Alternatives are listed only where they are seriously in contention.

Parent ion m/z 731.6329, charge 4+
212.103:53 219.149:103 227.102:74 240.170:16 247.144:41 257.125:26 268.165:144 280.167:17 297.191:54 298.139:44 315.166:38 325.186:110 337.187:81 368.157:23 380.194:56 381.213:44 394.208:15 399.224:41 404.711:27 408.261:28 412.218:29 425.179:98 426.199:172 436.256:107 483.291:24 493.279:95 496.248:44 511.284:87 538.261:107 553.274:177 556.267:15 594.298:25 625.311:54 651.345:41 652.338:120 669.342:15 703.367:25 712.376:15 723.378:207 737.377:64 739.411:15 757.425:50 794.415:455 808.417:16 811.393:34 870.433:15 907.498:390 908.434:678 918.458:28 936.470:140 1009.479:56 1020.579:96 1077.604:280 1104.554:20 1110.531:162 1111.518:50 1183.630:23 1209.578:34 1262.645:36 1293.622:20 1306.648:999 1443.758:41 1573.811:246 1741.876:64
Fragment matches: 625.311 -> y6+, 908.434 -> y9+ +PGE, 1009.479 -> y10+ +T, 1110.531 -> y11+ +T, 1306.648 -> y13+ +PV, 703.367 -> y14++ +V, 1573.811 -> y16+ +PA, 247.144 -> b2+ +FV, 757.425 -> b8+, 739.411 -> b8-H2O+, 1262.645 -> b13-NH3+, 219.149 -> a2+, 212.103 -> internal PGG, 227.102 -> internal PE, 268.165 -> internal PAV, 298.139 -> internal PEA, 315.166 -> internal GGIS, 325.186 -> internal PGGI, 337.187 -> internal PAPA, 394.208 -> internal QPAP, 399.224 -> internal PVTT, 412.218 -> internal PGGIS, 426.199 -> internal PEAQ, 436.256 -> internal PAPAV, 511.284 -> internal PGGISV
Potential peptides:
- FVPGGISVPEAQPAPAVPVTTPGEGGAHQR: 90%
Modifications: none
Monoisotopic mass: 2922.4988 Da
Matched intensity: 53%
Backbone bonds with an ion: 9 of 29
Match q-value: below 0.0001
Protein match: Uncharacterized protein (SMACR_02488, A0A8S8ZMZ2)
Residues: 169-198
Protein's organism: Sordaria macrospora
Measured neutral mass: 2922.502 Da
Residues the ladder does not order: F1-V2, P3-V8, P9-A14, P15-A16, P18-V19, P22-E24, G25-R30
Apparently also in the isolation window: EAGQGLLAAVGSYAR/2 at m/z 731.89, with 553.274 -> y5+, 652.338 -> y6+, 723.378 -> y7+, 794.415 -> y8+, 907.498 -> y9+, 1020.579 -> y10+, 1077.604 -> y11+

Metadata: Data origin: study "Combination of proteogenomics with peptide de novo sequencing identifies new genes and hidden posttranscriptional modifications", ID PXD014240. Sample: Sordaria macrospora. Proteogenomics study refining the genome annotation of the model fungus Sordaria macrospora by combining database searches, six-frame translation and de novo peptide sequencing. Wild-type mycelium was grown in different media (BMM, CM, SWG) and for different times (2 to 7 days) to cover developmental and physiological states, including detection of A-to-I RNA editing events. Experimental condition: strain: R19027 (wild type); genotype: wild type; genome: PRJNA391581; material: mycelium; time: 7 days; medium: BMM liquid medium; method: trypsin digestion, pH 8. Protease used: trypsin.